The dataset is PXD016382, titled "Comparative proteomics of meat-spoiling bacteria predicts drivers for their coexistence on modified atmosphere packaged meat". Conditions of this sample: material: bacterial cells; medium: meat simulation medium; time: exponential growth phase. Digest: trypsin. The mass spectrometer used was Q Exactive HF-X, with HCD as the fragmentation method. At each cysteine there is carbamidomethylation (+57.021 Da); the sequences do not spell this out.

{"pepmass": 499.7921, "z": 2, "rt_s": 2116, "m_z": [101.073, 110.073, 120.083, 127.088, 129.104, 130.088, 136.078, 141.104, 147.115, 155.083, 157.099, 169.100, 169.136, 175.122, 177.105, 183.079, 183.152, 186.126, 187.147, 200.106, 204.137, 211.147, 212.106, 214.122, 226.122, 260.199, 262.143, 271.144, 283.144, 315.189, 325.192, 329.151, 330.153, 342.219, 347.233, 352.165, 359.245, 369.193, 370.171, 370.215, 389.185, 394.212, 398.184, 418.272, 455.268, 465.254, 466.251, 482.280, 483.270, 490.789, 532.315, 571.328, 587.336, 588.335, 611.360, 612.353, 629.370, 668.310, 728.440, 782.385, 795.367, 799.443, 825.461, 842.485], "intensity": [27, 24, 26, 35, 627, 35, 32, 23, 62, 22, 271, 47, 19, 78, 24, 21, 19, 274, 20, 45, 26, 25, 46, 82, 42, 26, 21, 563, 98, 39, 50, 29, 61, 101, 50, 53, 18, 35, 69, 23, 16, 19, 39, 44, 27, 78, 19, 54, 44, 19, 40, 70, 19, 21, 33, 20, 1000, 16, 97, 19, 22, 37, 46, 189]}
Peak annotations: {"a2": 129.104, "y1-NH3": 130.088, "y1": 147.115, "b2": 157.099, "VN-CO internal": 186.126, "PN internal": 212.106, "VN internal": 214.122, "y2": 260.199, "b3": 271.144, "PNA internal": 283.144, "y6++": 315.189, "a4": 342.219, "y3": 347.233, "b4": 370.215, "y4": 418.272, "prec-H2O++": 490.789, "y5": 532.315, "y6-H2O": 611.360, "y6": 629.370, "y7": 728.440, "y8-NH3": 825.461, "y8": 842.485}
Putative peptide: GVNVPNASIK (confident)
Modifications: none | Chemical formula: C43H75N13O14 | Mass error: +14.0 ppm | Explained intensity: 73% | Bond coverage: 8 of 9 | Protein match: Pyruvate kinase (pyk, A0A1D2LXA8) | Location: 158-167 | Taxon: Brochothrix thermosphacta | Residues the ladder does not order: G1-V2